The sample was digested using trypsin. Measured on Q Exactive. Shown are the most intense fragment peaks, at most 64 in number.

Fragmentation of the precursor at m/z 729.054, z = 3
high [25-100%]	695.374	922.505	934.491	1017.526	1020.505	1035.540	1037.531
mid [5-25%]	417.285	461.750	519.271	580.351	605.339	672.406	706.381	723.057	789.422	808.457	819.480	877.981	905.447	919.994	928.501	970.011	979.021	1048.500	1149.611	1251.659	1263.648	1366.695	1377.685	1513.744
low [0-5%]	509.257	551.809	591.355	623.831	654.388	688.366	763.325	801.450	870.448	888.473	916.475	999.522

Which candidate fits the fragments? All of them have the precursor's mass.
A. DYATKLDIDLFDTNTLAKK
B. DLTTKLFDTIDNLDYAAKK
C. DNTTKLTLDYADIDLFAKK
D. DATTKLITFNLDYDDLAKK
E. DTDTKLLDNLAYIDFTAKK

DLTTKLFDTIDNLDYAAKK (B).

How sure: very high, 99%
Assigned peaks:
m/z 417.285: y4
m/z 580.351: y5
m/z 695.374: y6
m/z 808.457: y7
m/z 922.505: y8
m/z 461.750: y8^2
m/z 1037.531: y9
m/z 519.271: y9^2
m/z 1251.659: y11
m/z 1366.695: y12
m/z 1513.744: y13
m/z 877.981: y15^2
m/z 928.501: y16^2
m/z 979.021: y17^2
m/z 934.491: b8
m/z 1035.540: b9
m/z 1263.648: b11
m/z 1377.685: b12
m/z 1020.505: y9-17
m/z 919.994: y16-17^2
m/z 970.011: y17-18^2
m/z 654.388: b6-18
m/z 801.450: b7-18
m/z 916.475: b8-18
m/z 1017.526: b9-18
m/z 509.257: b9-18^2
m/z 723.057: precursor-18^3